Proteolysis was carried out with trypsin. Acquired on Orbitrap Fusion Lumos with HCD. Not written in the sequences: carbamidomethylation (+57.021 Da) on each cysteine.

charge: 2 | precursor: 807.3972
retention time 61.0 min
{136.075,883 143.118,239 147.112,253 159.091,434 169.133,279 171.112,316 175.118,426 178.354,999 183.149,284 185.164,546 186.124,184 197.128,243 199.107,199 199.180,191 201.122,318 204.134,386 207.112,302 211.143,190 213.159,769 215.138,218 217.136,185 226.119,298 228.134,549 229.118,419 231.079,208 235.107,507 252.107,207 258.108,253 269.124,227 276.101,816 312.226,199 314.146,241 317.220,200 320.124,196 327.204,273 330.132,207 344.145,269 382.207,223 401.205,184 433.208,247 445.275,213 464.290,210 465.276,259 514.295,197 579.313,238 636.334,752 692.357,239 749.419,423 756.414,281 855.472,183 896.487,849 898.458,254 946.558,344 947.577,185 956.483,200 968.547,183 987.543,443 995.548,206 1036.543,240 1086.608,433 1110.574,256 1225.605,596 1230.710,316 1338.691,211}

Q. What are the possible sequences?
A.
1. SGMIDDVFIGDFLGK (99%)

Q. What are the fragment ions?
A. y1 = 147.112 | y2-H2O = 186.124 | y2 = 204.134 | b3 = 276.101 | y3 = 317.220 | internal-GDF = 320.124 | internal-DDV = 330.132 | internal-IDD = 344.145 | internal-FIGD = 433.208 | y4 = 464.290 | y5 = 579.313 | y6 = 636.334 | y7 = 749.419 | y8 = 896.487 | y9 = 995.548 | y10 = 1110.574 | y11 = 1225.605 | y12 = 1338.691

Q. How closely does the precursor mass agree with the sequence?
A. The computed m/z is 807.3976; the error is therefore -0.5 ppm.

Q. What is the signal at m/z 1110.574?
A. The ion at m/z 1110.574 is y10, corresponding to the last 10 residues (DVFIGDFLGK), charge 1+.